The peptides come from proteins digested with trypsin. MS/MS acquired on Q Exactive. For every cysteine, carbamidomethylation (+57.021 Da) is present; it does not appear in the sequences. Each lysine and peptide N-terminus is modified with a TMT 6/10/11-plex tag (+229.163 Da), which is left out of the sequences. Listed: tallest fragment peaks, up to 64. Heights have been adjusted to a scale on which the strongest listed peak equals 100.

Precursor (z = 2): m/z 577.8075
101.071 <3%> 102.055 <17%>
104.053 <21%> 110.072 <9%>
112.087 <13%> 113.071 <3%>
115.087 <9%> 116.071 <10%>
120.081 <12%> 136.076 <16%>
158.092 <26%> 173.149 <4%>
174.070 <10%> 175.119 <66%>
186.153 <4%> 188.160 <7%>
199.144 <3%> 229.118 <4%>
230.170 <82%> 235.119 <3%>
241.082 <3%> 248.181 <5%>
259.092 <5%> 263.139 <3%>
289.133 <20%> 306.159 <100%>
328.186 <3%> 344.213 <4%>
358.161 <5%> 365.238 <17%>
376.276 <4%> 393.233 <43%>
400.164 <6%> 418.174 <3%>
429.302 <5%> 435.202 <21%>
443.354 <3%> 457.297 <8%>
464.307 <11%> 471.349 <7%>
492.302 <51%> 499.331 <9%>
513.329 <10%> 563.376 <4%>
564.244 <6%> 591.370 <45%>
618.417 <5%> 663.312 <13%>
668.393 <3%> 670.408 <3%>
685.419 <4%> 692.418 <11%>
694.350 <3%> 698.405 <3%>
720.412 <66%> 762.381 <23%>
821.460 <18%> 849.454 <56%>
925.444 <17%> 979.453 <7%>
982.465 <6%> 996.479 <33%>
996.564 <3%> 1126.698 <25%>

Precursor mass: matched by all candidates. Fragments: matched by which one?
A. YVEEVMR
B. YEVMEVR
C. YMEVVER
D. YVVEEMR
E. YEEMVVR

D
Number of matched b and y ions: 7 for A, 3 for B, 3 for C, 11 for D and 3 for E.

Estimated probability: 0.99
What each peak is:
306.159 → y2
230.170 → intact tag
175.119 → y1
720.412 → b4
849.454 → b5
492.302 → b2
591.370 → b3
393.233 → b1
158.092 → y1-17
762.381 → y6
435.202 → y3
104.053 → imm M
289.133 → y2-17
821.460 → a5
365.238 → a1
102.055 → imm E
136.076 → imm Y
663.312 → y5
112.087 → imm R-17
692.418 → a4
464.307 → a2
564.244 → y4
259.092 → internal EE
358.161 → internal VEE
563.376 → a3
229.118 → internal VE
199.144 → internal VV
418.174 → y3-17
328.186 → internal VVE
241.082 → internal EE-18